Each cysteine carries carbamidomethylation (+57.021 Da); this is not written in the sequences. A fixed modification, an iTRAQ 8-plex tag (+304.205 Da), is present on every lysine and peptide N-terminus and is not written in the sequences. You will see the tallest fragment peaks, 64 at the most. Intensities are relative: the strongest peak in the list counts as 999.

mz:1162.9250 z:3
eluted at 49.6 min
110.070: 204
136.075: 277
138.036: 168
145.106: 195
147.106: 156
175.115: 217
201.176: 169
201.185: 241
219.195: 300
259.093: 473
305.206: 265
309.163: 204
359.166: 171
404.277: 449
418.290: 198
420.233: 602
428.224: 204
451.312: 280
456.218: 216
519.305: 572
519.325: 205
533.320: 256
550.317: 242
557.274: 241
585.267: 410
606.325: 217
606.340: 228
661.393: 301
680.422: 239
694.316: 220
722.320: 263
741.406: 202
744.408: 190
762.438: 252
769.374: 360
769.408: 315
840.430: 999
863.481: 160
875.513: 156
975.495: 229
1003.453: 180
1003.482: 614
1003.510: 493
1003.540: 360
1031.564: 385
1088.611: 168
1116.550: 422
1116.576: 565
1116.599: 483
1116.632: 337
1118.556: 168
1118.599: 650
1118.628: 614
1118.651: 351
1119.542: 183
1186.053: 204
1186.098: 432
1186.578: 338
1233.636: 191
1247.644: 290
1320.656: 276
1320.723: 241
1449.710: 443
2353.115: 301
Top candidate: VDSYAYLPPNFEHSIESDSPATIVVFER
Estimated confidence: 90%
Modified residues: only the fixed ones; Precursor mass error: +6.7 ppm; Explained intensity: 43%; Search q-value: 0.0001; Protein: Cupin type-2 domain-containing protein (Ahy_B01g053506, A0A445ARW1); Taxon: Arachis hypogaea; Observed mass: 3485.753 Da
Annotated peaks:
110.070: 204 (immonium H)
136.075: 277 (immonium Y)
138.036: 168 (n/a)
145.106: 195 (n/a)
147.106: 156 (n/a)
175.115: 217 (y1)
201.176: 169 (n/a)
201.185: 241 (n/a)
219.195: 300 (n/a)
259.093: 473 (n/a)
305.206: 265 (n/a)
309.163: 204 (n/a)
359.166: 171 (n/a)
404.277: 449 (b1)
418.290: 198 (n/a)
420.233: 602 (n/a)
428.224: 204 (n/a)
451.312: 280 (n/a)
456.218: 216 (internal PPNF)
519.305: 572 (b2)
519.325: 205 (n/a)
533.320: 256 (n/a)
550.317: 242 (n/a)
557.274: 241 (n/a)
585.267: 410 (internal PPNFE)
606.325: 217 (n/a)
606.340: 228 (b3)
661.393: 301 (n/a)
680.422: 239 (n/a)
694.316: 220 (n/a)
722.320: 263 (internal PPNFEH)
741.406: 202 (a4)
744.408: 190 (n/a)
762.438: 252 (y6)
769.374: 360 (n/a)
769.408: 315 (b4)
840.430: 999 (b5)
863.481: 160 (y7)
875.513: 156 (n/a)
975.495: 229 (n/a)
1003.453: 180 (n/a)
1003.482: 614 (n/a)
1003.510: 493 (b6)
1003.540: 360 (n/a)
1031.564: 385 (y9)
1088.611: 168 (n/a)
1116.550: 422 (n/a)
1116.576: 565 (n/a)
1116.599: 483 (b7)
1116.632: 337 (n/a)
1118.556: 168 (b17-H2O^2+)
1118.599: 650 (n/a)
1118.628: 614 (y10)
1118.651: 351 (n/a)
1119.542: 183 (n/a)
1186.053: 204 (n/a)
1186.098: 432 (y21^2+)
1186.578: 338 (n/a)
1233.636: 191 (y11)
1247.644: 290 (n/a)
1320.656: 276 (y12)
1320.723: 241 (n/a)
1449.710: 443 (y13)
2353.115: 301 (y21-H2O)
Likely interfering peptide: DIQTLQDELTAITQK (2+, m/z 1163.16): y1 at 451.312, b2 at 533.320, y3 at 680.422, b5 at 875.513, b7 at 1118.599, b8 at 1247.644

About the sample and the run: Biological source: Arachis hypogaea. Experimental condition: run type: fraction series; material: shell; extract: high-pH reversed-phase peptide fraction; itraq channels: mixed treatment conditions. Protease: trypsin. These spectra were measured on TripleTOF 5600.